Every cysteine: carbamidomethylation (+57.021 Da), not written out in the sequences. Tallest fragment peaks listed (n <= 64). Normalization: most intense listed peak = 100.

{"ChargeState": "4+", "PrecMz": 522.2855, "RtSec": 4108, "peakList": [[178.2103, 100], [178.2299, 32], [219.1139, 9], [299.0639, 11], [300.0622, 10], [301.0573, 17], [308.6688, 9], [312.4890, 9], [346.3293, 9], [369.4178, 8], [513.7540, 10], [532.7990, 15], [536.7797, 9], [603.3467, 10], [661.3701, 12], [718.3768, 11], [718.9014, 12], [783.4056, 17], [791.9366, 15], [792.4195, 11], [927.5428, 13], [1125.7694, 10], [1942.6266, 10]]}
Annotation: 927.5428 is y(7); 532.7990 is y(8)++ +H; 661.3701 is y(11)++ +SAV; 791.9366 is y(13)++ +FN; 783.4056 is y(13)-NH3++
Peptide call: ATLAFFNSAVHNK(+114.04)PSLVR (weak)
Measured neutral mass: 2085.113 Da

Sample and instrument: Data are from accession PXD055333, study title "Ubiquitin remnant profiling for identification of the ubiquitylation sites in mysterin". Organism of origin: Homo sapiens. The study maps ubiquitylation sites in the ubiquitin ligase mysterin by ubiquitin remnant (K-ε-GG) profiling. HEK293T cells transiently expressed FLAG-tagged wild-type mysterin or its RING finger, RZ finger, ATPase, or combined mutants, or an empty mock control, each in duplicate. Conditions of this sample: strain: HEK293T; material: cells; extract: K-ε-GG ubiquitin remnant peptide enrichment. The enzyme used for digestion was trypsin. Note that the data were acquired on Orbitrap Fusion Lumos with HCD fragmentation.